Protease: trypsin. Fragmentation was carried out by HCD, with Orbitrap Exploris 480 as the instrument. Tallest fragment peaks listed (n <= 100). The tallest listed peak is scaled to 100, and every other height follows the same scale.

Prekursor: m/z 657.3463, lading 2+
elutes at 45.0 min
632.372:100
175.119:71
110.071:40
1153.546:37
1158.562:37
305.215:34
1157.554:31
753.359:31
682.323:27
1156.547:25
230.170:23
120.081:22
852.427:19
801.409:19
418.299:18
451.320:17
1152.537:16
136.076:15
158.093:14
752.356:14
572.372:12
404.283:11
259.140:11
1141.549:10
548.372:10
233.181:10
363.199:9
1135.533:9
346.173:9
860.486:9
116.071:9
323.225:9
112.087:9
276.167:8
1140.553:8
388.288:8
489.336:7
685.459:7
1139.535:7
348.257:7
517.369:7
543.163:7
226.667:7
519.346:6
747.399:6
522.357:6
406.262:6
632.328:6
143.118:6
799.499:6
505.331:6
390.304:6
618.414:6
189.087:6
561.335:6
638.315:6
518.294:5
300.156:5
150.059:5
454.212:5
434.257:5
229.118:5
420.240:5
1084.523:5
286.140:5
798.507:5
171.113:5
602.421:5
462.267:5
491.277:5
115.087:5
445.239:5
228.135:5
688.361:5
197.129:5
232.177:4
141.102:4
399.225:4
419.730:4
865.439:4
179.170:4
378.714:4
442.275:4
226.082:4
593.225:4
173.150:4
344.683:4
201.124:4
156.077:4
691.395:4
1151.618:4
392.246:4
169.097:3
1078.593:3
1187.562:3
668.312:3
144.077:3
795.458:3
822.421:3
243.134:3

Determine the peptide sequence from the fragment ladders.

Precursor m/z 657.3463, charge 2+, neutral mass 1312.678 Da.

y series, C-terminal residue first, counted from water plus a proton (19.018):
y1 175.119: +156.101 = R
y2 276.167: +101.048 = T
y3 363.199: +87.032 = S
y4 462.267: +99.068 = V
y5 561.335: +99.068 = V
y6 632.372: +71.037 = A
y7 747.399: +115.027 = D
y8 860.486: +113.087 = L/I
Going from the last y ion to the whole peptide (MH+): 453.20 = C(+45.99) with the terminal +304.21

b ions, from the N-terminus, starting at a proton (1.007):
b1 454.212: +453.205 = C(+45.99) with the terminal +304.21
b3 682.323: +228.111 = a gap that may be D + L/I, or E + V, or M + P (this step gives no order)
b4 753.359: +71.036 = A
b5 852.427: +99.068 = V

The matching sequence is [TMTpro]-C[Methylthio]LDAVVSTR, which has a calculated mass of 1312.680 Da. Note that the steps do not separate L from I.

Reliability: 0.99
What each peak is:
y1	175.119
y2	276.167
y3	363.199
y4	462.267
y5	561.335
y6	632.372
y7	747.399
y8	860.486
b1	454.212
b3	682.323
b4	753.359
b5	852.427
y1-NH3	158.093
y2-NH3	259.140
y3-NH3	346.173
y4-NH3	445.239
int. DAV	286.140
int. LDA	300.156
int. LDAV	399.225
Imm-R-NH3	112.087
tag ion	305.215